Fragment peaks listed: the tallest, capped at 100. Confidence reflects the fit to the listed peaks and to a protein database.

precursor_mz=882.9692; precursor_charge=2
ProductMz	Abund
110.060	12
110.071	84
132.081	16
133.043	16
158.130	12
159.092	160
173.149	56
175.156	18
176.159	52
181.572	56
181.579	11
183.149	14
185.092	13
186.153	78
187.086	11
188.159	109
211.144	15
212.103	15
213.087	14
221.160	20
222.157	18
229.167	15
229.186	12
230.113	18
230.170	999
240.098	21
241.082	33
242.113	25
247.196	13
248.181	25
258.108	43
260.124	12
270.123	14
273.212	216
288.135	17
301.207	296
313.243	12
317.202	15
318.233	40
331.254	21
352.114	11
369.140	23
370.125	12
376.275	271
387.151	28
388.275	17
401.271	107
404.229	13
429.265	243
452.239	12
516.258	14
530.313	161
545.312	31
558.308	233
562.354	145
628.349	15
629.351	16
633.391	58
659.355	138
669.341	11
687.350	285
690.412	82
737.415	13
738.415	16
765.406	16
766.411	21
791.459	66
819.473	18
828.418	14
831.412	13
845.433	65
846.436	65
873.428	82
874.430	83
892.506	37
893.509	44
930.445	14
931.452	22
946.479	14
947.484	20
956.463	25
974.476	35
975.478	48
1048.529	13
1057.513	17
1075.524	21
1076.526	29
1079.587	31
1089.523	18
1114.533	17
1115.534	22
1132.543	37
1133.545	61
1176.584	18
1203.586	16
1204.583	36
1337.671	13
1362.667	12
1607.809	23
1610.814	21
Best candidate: (tmt)-AQEEWTTGAWK(tmt), very strong, 99%
Modified residues: a TMT 6/10/11-plex tag on the N-terminus and a TMT 6/10/11-plex tag on K11 | Elemental formula: C75[13C]8H123N17[15N]2O23 | Theoretical neutral mass: 1763.9248 Da | Precursor error: -0.6 ppm | Share of listed intensity explained: 74% | Bond coverage: 10 of 10 | Protein match: Secretory carrier-associated membrane protein 5 (Scamp5, Q9JKD3) | Position in protein: 186-196 | Measured neutral mass: 1763.924 Da | Residues the ladder does not order: none
Matched peaks:
376.275  y1
562.354  y2
633.391  y3
690.412  y4
791.459  y5
892.506  y6
301.207  b1
429.265  b2
558.308  b3
687.350  b4
873.428  b5
974.476  b6
1075.524  b7
1132.543  b8
1203.586  b9
669.341  b4-H2O
956.463  b6-H2O
1057.513  b7-H2O
1114.533  b8-H2O
273.212  a1
401.271  a2
530.313  a3
659.355  a4
845.433  a5
946.479  a6
212.103  int(TGA-H2O)
230.113  int(TGA)
240.098  int(QE-H2O)
242.113  int(TTG-H2O)
258.108  int(QE)
260.124  int(TTG)
270.123  int(WT-H2O)
288.135  int(WT)
369.140  int(QEE-H2O)
387.151  int(QEE)
159.092  W immonium
230.170  tag ion
846.436  a5 13C
874.430  b5 13C
1115.534  b8-H2O 13C

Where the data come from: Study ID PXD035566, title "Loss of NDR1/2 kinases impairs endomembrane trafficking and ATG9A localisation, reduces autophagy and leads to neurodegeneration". Sample: Mus musculus. The protein sample was treated with trypsin for digestion. Spectra were acquired by HCD fragmentation; the instrument was Orbitrap Eclipse.